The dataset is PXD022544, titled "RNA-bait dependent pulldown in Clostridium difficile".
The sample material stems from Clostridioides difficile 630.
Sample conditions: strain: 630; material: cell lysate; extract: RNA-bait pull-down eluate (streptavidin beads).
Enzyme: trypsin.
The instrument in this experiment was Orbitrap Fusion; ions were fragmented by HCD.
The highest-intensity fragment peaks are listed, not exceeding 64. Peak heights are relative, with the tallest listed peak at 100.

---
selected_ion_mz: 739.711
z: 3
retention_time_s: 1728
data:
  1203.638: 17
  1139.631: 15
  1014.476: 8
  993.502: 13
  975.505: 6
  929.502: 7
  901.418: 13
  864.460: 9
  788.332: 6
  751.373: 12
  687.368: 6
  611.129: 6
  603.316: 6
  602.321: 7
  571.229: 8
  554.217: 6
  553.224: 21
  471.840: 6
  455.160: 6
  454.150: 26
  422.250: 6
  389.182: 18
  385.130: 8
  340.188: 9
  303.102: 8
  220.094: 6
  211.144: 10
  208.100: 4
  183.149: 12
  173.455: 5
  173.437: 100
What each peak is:
422.250,y3 +M(ox)KK
751.373,y6 +AEE
864.460,y7 +I
993.502,y8 +E
1203.638,y10 +PI
602.321,y10(2+)
303.102,b2 +(ac)-ME
788.332,b6
901.418,b7 +I
929.502,y8-CH4SO
340.188,PIE internal
Proposed peptides:
* (ac)-MEENNKILPIEIAEEM(ox)KK - strong, 90%
Mods: acetylation on the N-terminus and oxidation on M16 | Chemical formula: C95H161N23O33S2 | Monoisotopic mass: 2216.1069 Da | Share of listed intensity explained: 27% | Source protein: DNA gyrase subunit A (gyrA, Q18C90) | Protein positions: 1-18 | Precursor neutral mass: 2216.111 Da